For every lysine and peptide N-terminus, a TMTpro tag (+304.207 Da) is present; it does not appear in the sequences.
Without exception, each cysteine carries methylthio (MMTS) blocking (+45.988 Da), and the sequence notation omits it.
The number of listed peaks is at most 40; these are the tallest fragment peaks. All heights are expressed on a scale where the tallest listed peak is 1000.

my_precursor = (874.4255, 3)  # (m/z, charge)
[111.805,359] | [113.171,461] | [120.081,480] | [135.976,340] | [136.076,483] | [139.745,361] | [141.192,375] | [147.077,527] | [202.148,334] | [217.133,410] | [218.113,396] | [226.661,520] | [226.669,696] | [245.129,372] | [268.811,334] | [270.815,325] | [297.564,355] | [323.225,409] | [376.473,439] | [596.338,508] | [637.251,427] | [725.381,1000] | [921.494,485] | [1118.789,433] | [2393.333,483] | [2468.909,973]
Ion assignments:
| m/z | ion |
|---|---|
| 147.077 | y1 |
| 218.113 | y2 |
| 596.338 | b3 |
| 725.381 | b4 |
| 921.494 | b6 |
| 120.081 | Imm-F |
| 136.076 | Imm-Y |
Proposed sequence: YAGEPVPFIEPPESFEFYAQ
Estimated probability: 0.90
Also possible: none close
Modifications: only the fixed ones; Formula: C120[13C]7H174N22[15N]2O36; Monoisotopic mass: 2620.2698 Da; Matched intensity: 32%; Protein match: Leucine-rich PPR motif-containing protein, mitochondrial (LRPPRC, P42704); Residues: 1365-1384; Taxon: Homo sapiens; Measured neutral mass: 2620.255 Da; Peptide ends: one end was not made by the enzyme; Residues the ladder does not order: Y1-G3, P5-V6, P7-Y18

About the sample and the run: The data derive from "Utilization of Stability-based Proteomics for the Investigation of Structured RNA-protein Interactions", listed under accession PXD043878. The sample under study is from Homo sapiens. Experimental condition: strain: LNCaP; material: nuclear lysate. The proteins had been digested by trypsin. Spectra were recorded on Orbitrap Exploris 480 using HCD fragmentation.